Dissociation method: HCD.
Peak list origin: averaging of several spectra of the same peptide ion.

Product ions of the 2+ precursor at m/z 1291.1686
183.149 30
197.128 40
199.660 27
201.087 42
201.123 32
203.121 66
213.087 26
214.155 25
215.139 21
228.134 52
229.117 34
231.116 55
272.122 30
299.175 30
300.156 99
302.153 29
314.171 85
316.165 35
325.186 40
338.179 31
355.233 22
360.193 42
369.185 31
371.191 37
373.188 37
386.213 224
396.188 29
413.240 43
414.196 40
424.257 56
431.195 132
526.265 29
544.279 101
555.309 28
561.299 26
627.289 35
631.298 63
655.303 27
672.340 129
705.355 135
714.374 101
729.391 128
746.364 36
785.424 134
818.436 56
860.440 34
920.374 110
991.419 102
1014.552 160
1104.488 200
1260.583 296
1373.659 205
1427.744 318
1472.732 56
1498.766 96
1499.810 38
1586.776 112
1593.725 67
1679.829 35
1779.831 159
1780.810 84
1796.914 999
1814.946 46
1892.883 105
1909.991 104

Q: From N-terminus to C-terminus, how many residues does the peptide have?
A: The peptide has 25 residues.

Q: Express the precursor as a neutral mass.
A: The m/z less the proton mass (1.00728), all multiplied by 2, is 2580.323 Da.

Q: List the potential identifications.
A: MVAELQLPINVIGVLAGCENMPGGR
ID confidence: 99%

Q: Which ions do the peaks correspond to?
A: 201.087 [internal AE], 203.121 [a2], 228.134 [internal IN], 231.116 [b2], 300.156 [internal VAE], 302.153 [b3], 314.171 [internal AEL], 325.186 [internal PIN], 355.233 [internal LQL], 369.185 [y4-NH3], 371.191 [internal ELQ], 386.213 [y4], 413.240 [internal VAEL], 424.257 [internal PINV], 431.195 [b4], 526.265 [b5-H2O], 544.279 [b5], 631.298 [y6], 655.303 [b6-NH3], 672.340 [b6], 785.424 [b7], 920.374 [y9], 991.419 [y10], 1104.488 [y11], 1260.583 [y13], 1373.659 [y14], 1472.732 [y15], 1586.776 [y16], 1796.914 [y18], 1909.991 [y19]